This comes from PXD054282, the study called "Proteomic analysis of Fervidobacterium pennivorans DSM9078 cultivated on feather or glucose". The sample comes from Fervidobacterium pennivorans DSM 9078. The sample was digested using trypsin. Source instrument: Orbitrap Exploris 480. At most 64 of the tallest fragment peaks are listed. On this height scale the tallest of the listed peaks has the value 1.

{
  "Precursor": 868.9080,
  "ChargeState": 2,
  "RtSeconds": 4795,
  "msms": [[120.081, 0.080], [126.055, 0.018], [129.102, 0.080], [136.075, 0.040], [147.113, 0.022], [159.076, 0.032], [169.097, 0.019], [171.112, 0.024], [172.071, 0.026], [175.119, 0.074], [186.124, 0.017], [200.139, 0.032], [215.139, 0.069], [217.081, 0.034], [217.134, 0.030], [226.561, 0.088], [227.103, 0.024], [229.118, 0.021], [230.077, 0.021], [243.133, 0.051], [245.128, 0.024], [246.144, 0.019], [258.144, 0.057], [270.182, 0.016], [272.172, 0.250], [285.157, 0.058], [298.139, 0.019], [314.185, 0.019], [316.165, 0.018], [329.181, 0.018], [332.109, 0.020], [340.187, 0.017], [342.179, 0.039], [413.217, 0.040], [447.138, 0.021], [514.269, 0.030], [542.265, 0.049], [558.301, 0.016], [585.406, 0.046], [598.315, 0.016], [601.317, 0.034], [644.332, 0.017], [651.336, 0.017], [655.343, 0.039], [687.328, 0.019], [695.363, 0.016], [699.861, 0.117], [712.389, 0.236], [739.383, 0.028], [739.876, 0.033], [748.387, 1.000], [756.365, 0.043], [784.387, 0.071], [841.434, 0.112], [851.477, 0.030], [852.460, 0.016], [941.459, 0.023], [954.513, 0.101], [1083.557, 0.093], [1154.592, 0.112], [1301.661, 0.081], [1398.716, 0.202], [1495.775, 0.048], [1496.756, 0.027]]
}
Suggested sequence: SAVANATNNFGLSEDNL - 0.75
Observed mass: 1735.801 Da
Peak identities: 246.144: y2, 159.076: b2, 258.144: b3, 329.181: b4, 229.118: y2-NH3, 120.081: imm. F